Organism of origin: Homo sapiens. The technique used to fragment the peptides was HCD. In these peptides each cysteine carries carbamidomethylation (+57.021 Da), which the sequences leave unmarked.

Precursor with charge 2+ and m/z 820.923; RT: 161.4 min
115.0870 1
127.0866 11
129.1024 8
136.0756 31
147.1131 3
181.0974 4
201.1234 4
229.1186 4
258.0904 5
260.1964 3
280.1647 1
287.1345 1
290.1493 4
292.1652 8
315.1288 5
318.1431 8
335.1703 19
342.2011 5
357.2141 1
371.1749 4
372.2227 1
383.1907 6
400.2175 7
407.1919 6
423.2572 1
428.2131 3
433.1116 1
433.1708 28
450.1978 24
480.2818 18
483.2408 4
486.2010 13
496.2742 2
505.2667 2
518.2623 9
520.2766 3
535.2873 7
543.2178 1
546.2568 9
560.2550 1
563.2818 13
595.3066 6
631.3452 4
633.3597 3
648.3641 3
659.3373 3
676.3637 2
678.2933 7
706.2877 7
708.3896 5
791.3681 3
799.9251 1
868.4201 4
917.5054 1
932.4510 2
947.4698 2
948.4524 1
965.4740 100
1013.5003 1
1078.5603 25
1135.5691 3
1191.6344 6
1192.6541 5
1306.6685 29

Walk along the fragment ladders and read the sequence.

Since the precursor at m/z 820.923 has charge 2+, its neutral mass is 1639.831 Da.

Reading the y ions from the C-terminus, with water plus a proton (19.018) as the start:
y1 147.1131: +128.0953 = K
y2 260.1964: +113.0833 = L/I
y3 423.2572: +163.0608 = Y
y4 480.2818: +57.0246 = G
y5 595.3066: +115.0248 = D
y6 708.3896: +113.0830 = L/I
y7 868.4201: +160.0305 = C(+57.02)
y8 965.4740: +97.0539 = P
y9 1078.5603: +113.0863 = L/I
y10 1191.6344: +113.0741 = L/I
y11 1306.6685: +115.0341 = D
Step from the final y ion to the whole peptide (MH+): 334.17 = a gap that this step does not resolve

Take a proton (1.007) as the start and read the b series from the N-terminus:
b(n) 335.1703: +334.1630 = a gap that this step does not resolve
b(n) 450.1978: +115.0275 = D
b(n) 563.2818: +113.0840 = L/I
b(n) 676.3637: +113.0819 = L/I

Reading, N- to C-terminus: <334.1630>DLLPCLDGYLK (unresolved stretches are given as masses). Any L could be I.

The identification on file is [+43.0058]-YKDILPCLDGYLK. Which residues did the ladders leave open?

The gap of 334.1630 is [+43.0058]-YK, calculated 334.164.
Whole peptide: calculated 1639.828 Da, measured 1639.831.

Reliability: secure, 98%
Marked peaks:
- 147.1131: y1
- 260.1964: y2
- 423.2572: y3
- 480.2818: y4
- 595.3066: y5
- 708.3896: y6
- 868.4201: y7
- 965.4740: y8
- 483.2408: y8++
- 1078.5603: y9
- 1191.6344: y10
- 1306.6685: y11
- 335.1703: b2
- 450.1978: b3
- 563.2818: b4
- 676.3637: b5
- 129.1024: y1-H2O
- 947.4698: y8-H2O
- 948.4524: y8-NH3
- 318.1431: b2-NH3
- 433.1708: b3-NH3
- 546.2568: b4-NH3
- 659.3373: b5-NH3
- 535.2873: a4
- 201.1234: internal DI-CO
- 229.1186: internal DI
- 258.0904: internal PC
- 342.2011: internal DIL
- 357.2141: internal KDI
- 371.1749: internal LPC
- 486.2010: internal PCLD
- 543.2178: internal PCLDG
- 706.2877: internal PCLDGY
- 136.0756: imm Y